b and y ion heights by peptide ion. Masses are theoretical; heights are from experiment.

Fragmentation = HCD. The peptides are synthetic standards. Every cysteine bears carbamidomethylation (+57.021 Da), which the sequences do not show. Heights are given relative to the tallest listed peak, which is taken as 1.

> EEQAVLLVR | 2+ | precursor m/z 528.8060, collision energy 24
175.119 0.10 (y1), 259.092 0.10 (b2), 274.187 0.17 (y2), 387.151 0.08 (b3), 387.271 0.37 (y3), 399.763 0.14 (y7^2), 458.188 0.07 (b4), 500.355 1.00 (y4), 557.257 0.04 (b5), 599.424 0.59 (y5),
670.461 0.62 (y6), 798.520 0.31 (y7)

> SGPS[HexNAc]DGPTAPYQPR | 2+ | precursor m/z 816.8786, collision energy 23
272.172 0.32 (y2), 400.230 0.10 (y3), 660.346 1.00 (y5), 731.383 0.12 (y6), 744.852 0.09 (y12^2), 929.484 0.29 (y8), 986.505 0.48 (y9), 1101.532 0.14 (y10)

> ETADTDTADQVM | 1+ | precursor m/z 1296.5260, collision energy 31
150.058 0.19 (y1), 231.098 0.23 (b2), 302.135 0.35 (b3), 417.162 0.58 (b4), 518.209 0.70 (b5), 633.236 0.72 (b6), 734.284 1.00 (b7), 805.321 0.88 (b8), 920.348 0.84 (b9), 1048.406 0.67 (b10),
1147.475 0.23 (b11)

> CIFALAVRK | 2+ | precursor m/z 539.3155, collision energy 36
147.113 0.02 (y1), 274.122 0.27 (b2), 303.214 0.03 (y2), 402.282 0.04 (y3), 402.758 0.02 (y7^2), 421.190 0.09 (b3), 459.300 0.02 (y8^2), 473.319 0.18 (y4), 492.228 0.03 (b4), 586.404 0.23 (y5),
657.441 0.39 (y6), 804.509 1.00 (y7), 917.593 0.05 (y8)

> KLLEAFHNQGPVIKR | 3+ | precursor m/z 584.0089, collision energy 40
175.119 1.00 (y1), 242.186 0.10 (b2), 303.214 0.09 (y2), 416.298 0.09 (y3), 420.242 0.03 (b7^2), 524.804 0.14 (y9^2), 598.338 0.04 (y10^2), 612.419 0.13 (y5), 633.857 0.10 (y11^2), 669.441 0.28 (y6),
698.378 0.03 (y12^2), 702.419 0.06 (b6), 754.920 0.09 (y13^2), 797.499 0.13 (y7), 811.462 0.04 (y14^2), 911.542 0.28 (y8), 1048.601 0.12 (y9)

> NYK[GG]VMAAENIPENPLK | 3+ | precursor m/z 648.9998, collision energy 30
147.113 0.07 (y1), 260.197 0.02 (y2), 278.114 0.05 (b2), 349.198 0.17 (y6^2), 357.250 0.14 (y3), 471.293 0.06 (y4), 511.242 0.01 (b8^2), 520.251 0.07 (b3), 600.335 0.05 (y5), 619.320 0.04 (b4),
697.388 1.00 (y6), 750.360 0.05 (b5), 810.472 0.05 (y7), 821.397 0.05 (b6), 834.443 0.03 (y14^2), 892.435 0.05 (b7), 924.515 0.07 (y8), 1021.477 0.06 (b8), 1053.557 0.02 (y9), 1124.595 0.01 (y10),
1135.520 0.09 (b9), 1248.604 0.01 (b10)

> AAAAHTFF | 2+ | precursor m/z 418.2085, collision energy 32
143.081 1.00 (b2), 166.086 0.64 (y1), 214.119 0.09 (b3), 262.135 0.26 (b6^2), 313.155 0.09 (y2), 414.202 0.03 (y3), 422.215 0.08 (b5), 523.262 0.14 (b6), 551.261 0.28 (y4), 622.298 0.13 (y5),
670.331 0.04 (b7), 693.336 0.31 (y6), 764.373 0.16 (y7)

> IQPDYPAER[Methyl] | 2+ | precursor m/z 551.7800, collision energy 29
189.135 0.03 (y1), 242.150 0.27 (b2), 431.209 0.34 (y7^2), 486.267 0.11 (y4), 649.330 0.24 (y5), 764.357 0.05 (y6), 861.410 1.00 (y7)

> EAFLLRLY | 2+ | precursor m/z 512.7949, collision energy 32
182.081 0.15 (y1), 201.087 0.20 (b2), 295.165 0.04 (y2), 348.155 0.06 (b3), 451.266 0.42 (y3), 564.350 1.00 (y4), 677.434 0.61 (y5), 824.503 0.47 (y6), 843.509 0.03 (b7), 895.540 0.05 (y7)

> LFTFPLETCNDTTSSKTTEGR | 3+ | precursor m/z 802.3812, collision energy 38
175.119 0.31 (y1), 181.095 0.06 (y3^2), 232.140 0.58 (y2), 261.160 1.00 (b2), 361.183 0.14 (y3), 362.207 0.40 (b3), 462.231 0.30 (y4), 483.746 0.05 (y9^2), 534.270 0.07 (y10^2), 563.278 0.57 (y5),
648.805 0.05 (y12^2), 691.373 0.22 (y6), 728.820 0.07 (y13^2), 778.405 0.28 (y7), 843.865 0.07 (y15^2), 865.437 0.41 (y8), 948.934 0.08 (y17^2), 966.485 0.37 (y9), 1067.533 0.50 (y10), 1182.560 0.27 (y11),
1296.603 0.23 (y12), 1456.633 0.19 (y13), 1557.681 0.21 (y14), 1686.724 0.11 (y15)